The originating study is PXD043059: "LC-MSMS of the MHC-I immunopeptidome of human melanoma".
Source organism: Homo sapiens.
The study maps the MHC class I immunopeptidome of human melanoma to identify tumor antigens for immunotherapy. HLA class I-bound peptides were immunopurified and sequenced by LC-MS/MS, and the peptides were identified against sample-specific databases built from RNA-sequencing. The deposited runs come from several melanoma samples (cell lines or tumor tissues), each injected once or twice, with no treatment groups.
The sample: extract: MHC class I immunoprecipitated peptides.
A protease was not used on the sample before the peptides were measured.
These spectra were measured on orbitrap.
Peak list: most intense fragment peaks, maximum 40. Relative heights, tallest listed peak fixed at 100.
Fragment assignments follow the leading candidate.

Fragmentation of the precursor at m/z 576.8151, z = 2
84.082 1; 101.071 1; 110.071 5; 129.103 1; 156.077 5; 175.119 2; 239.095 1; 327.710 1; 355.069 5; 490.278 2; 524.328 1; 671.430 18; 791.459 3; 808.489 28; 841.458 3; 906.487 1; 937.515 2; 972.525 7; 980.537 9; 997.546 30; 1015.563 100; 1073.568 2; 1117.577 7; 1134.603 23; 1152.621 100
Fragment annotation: 156.077 [y1 +H]; 524.328 [y4 +VLR]; 808.489 [y6 +QR]; 841.458 [b7]; 997.546 [b8 +R]; 791.459 [y6-NH3]; 906.487 [y7-NH3]; 980.537 [b8-NH3]; 490.278 [b8-H2O^2]; 101.071 [a1]; 1152.621 [precursor]; 110.071 [immonium H]
Rank 1: QTDQRVLRH 0.99
Molecular formula: C47H81N19O15 | Calculated mass: 1151.6160 Da | Error: -0.3 ppm | Share of listed intensity explained: 52% | Backbone bonds with an ion: 4 of 8 | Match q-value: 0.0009 | Protein: Small G protein signaling modulator 3 (SGSM3, Q96HU1) | Organism: Homo sapiens | Order not fixed by the main ion series: Q1-D3, Q4-R5, V6-L7